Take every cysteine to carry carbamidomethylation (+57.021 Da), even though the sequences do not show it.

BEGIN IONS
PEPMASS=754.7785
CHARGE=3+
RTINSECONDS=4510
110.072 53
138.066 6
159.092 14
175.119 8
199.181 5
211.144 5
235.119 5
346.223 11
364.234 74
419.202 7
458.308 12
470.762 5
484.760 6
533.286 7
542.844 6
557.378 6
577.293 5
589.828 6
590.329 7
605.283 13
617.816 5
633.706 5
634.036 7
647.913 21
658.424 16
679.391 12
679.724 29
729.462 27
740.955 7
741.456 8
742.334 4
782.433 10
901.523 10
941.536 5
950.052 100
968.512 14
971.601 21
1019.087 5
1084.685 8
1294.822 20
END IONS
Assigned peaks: 971.601 = y9; 1084.685 = y10 +I; 542.844 = y10^2; 1294.822 = y12 +PL; 647.913 = y12^2; 740.955 = y13^2 +W; 901.523 = y16^2 +PSH; 950.052 = y17^2 +P; 633.706 = y17^3; 679.391 = y18^3 +H; 364.234 = b3 +LLH; 782.433 = b7; 968.512 = b8 +W; 484.760 = b8^2; 533.286 = b9^2 +P; 589.828 = b10^2 +L; 941.536 = y17-17^2; 346.223 = b3-18; 199.181 = a2; 211.144 = internal-PL; 235.119 = internal-HP; 419.202 = internal-HPPS; 605.283 = internal-PPSHW; 110.072 = Imm-H; 159.092 = Imm-W; 590.329 = b10^2 M+1; 634.036 = y17^3 M+1; 741.456 = y13^2 M+1
Peptide call: LLHPPSHWPLIKATVGLIRN
Posterior probability: 90%
Modified residues: none
Calculated mass: 2261.3161 Da
Intensity explained: 79%
From protein: Catenin beta-1 (CTNNB1, P35222)
Organism: Homo sapiens
Observed mass: 2261.314 Da
Order taken from the database: P5-H7, K12-N20

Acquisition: This sample is of Homo sapiens origin. Experimental condition: strain: Jurkat; extract: K-GG peptide immunoprecipitation; method: SILAC triple labelling (light/medium/heavy), basic reversed-phase fractionation; fraction: basic reversed-phase fraction 7. Note that fragmentation was by HCD.